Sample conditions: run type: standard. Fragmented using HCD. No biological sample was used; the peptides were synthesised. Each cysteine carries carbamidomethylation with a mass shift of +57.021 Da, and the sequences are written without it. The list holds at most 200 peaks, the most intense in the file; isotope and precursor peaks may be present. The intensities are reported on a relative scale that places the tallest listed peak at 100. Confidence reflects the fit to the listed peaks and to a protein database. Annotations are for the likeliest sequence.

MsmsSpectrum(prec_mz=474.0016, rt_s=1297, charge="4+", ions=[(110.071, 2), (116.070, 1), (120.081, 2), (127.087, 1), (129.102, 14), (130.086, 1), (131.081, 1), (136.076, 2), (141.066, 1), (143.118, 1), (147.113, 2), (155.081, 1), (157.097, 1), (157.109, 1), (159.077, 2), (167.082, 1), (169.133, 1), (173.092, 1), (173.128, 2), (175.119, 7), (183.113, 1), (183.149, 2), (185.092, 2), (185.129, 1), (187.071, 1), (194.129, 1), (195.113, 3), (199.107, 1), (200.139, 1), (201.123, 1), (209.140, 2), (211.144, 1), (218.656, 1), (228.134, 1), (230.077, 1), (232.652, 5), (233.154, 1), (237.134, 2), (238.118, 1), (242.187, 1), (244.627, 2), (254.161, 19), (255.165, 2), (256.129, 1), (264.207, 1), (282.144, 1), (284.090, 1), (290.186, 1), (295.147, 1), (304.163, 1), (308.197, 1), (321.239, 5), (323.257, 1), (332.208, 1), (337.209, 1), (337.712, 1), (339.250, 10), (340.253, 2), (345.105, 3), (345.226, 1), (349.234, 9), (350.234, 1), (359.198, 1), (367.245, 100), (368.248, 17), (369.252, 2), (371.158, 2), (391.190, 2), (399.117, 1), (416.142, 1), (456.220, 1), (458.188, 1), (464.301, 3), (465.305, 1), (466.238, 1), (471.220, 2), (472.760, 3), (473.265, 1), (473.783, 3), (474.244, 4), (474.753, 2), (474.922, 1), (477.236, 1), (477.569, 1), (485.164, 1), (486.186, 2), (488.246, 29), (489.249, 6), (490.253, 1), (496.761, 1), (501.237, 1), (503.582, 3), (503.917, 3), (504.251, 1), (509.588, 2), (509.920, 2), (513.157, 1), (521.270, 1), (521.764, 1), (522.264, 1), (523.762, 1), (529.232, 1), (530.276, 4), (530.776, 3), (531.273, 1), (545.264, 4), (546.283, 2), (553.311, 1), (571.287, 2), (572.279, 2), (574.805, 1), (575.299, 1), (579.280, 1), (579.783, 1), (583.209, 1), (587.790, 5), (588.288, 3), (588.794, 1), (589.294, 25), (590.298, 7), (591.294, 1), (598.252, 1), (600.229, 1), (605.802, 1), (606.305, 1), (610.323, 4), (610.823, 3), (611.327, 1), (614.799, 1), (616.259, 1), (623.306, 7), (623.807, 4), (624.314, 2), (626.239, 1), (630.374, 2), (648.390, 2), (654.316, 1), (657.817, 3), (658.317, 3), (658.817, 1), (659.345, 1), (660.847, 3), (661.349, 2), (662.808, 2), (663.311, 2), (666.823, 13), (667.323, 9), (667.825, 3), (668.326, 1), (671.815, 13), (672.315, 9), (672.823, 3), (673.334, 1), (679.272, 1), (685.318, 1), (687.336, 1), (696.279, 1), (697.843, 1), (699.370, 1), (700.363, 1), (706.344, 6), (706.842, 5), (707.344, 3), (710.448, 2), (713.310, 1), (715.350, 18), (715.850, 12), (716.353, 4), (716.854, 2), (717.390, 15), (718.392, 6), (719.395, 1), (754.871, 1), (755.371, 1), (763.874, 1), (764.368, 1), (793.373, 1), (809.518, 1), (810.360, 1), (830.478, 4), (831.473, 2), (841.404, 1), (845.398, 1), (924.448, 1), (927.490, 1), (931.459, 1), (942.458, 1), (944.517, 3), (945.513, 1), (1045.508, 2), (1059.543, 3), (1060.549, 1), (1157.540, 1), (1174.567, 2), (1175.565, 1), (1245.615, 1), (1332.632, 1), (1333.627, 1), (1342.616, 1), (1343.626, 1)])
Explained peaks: 175.119 [y1] | 304.163 [y2] | 391.190 [y3] | 488.246 [y4] | 244.627 [y4++] | 589.294 [y5] | 295.147 [y5++] | 717.390 [y6] | 359.198 [y6++] | 830.478 [y7] | 944.517 [y8] | 1059.543 [y9] | 530.276 [y9++] | 1174.567 [y10] | 587.790 [y10++] | 1245.615 [y11] | 623.306 [y11++] | 1332.632 [y12] | 666.823 [y12++] | 715.350 [y13++] | 477.236 [y13+++] | 763.874 [y14++] | 509.588 [y14+++] | 254.161 [b2] | 367.245 [b3] | 464.301 [b4] | 232.652 [b4++] | 157.109 [y1-H2O] | 471.220 [y4-NH3] | 571.287 [y5-H2O] | 700.363 [y6-NH3] | 927.490 [y8-NH3] | 521.270 [y9-H2O++] | 521.764 [y9-NH3++] | 1157.540 [y10-NH3] | 579.280 [y10-NH3++] | 614.799 [y11-NH3++] | 657.817 [y12-H2O++] | 706.344 [y13-H2O++] | 754.871 [y14-H2O++] | 237.134 [b2-NH3] | 349.234 [b3-H2O] | 630.374 [b6-H2O] | 931.459 [b9-H2O] | 466.238 [b9-H2O++] | 1045.508 [b10-H2O] | 339.250 [a3] | 131.081 [internal-SA-CO] | 141.066 [internal-SA-H2O] | 157.097 [internal-PS-CO] | 159.077 [internal-SA] | 167.082 [internal-PS-H2O] | 183.149 [internal-PL-CO] | 185.092 [internal-PS] | 187.071 [internal-AD] | 195.113 [internal-PP] | 199.107 [internal-TP] | 200.139 [internal-NL-CO] | 211.144 [internal-PL] | 228.134 [internal-NL] | 230.077 [internal-DN] | 238.118 [internal-PSA-H2O] | 242.187 [internal-LK] | 256.129 [internal-PSA] | 282.144 [internal-PPS] | 308.197 [internal-PLP] | 345.105 [internal-DDN] | 371.158 [internal-PSAD] | 416.142 [internal-ADDN] | 458.188 [internal-DDNL] | 486.186 [internal-PSADD] | 600.229 [internal-PSADDN] | 233.154 [b4++ 13C] | 255.165 [b2 13C] | 340.253 [a3 13C] | 350.234 [b3-H2O 13C] | 368.248 [b3 13C] | 369.252 [b3 13C2] | 465.305 [b4 13C] | 477.569 [y13+++ 13C] | 489.249 [y4 13C] | 490.253 [y4 13C2] | 509.920 [y14+++ 13C] | 522.264 [y9-NH3++ 13C] | 530.776 [y9++ 13C] | 531.273 [y9++ 13C2] | 579.783 [y10-NH3++ 13C] | 588.288 [y10++ 13C] | 588.794 [y10++ 13C2] | 590.298 [y5 13C] | 623.807 [y11++ 13C] | 624.314 [y11++ 13C2] | 658.317 [y12-H2O++ 13C] | 658.817 [y12-H2O++ 13C2] | 667.323 [y12++ 13C] | 667.825 [y12++ 13C2] | 668.326 [y12++ 13C3] | 706.842 [y13-H2O++ 13C] | 707.344 [y13-H2O++ 13C2] | 715.850 [y13++ 13C] | 716.353 [y13++ 13C2] | 716.854 [y13++ 13C3] | 718.392 [y6 13C] | 719.395 [y6 13C2] | 755.371 [y14-H2O++ 13C] | 945.513 [y8 13C] | 1060.549 [y9 13C] | 1175.565 [y10 13C] | 1333.627 [y12 13C]
Peptide call: RPLPPSADDNLKTPSER, probability 0.99
PTMs: none; Formula: C80H133N25O28; Precursor error: +1.1 ppm; Backbone bonds with an ion: 15 of 16; Observed mass: 1891.977 Da